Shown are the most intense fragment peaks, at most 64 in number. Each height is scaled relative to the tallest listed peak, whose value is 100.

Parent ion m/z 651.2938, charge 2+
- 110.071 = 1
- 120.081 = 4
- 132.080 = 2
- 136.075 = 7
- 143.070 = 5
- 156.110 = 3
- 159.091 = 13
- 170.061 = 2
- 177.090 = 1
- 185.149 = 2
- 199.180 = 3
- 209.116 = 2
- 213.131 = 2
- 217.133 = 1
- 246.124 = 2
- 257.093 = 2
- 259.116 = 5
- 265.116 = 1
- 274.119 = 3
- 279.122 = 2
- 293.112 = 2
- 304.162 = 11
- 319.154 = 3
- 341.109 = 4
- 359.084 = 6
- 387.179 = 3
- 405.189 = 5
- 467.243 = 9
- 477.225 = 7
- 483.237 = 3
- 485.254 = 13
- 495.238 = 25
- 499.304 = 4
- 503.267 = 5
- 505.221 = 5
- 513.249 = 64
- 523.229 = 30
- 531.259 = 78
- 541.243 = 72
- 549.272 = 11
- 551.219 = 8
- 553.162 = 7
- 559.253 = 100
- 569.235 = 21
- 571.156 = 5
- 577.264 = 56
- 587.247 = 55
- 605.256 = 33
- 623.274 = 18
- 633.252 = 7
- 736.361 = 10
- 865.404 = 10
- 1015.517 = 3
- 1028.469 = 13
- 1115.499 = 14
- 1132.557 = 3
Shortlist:
1) WSYEIFGDER	firm
Modifications: none
Molecular formula: C60H80N14O19
Calculated monoisotopic mass: 1300.5724 Da
Mass error: +0.5 ppm
Intensity explained: 13%
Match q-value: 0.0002
Measured neutral mass: 1300.573 Da
Order not shown by the fragments: F6-D8, E9-R10
Marked peaks: 120.081: Imm-F, 136.075: Imm-Y, 159.091: Imm-W, 246.124: a2, 274.119: b2, 304.162: y2, 623.274: y5, 736.361: y6, 865.404: y7, 1028.469: y8, 1115.499: y9

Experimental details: Proteolytic enzyme: trypsin.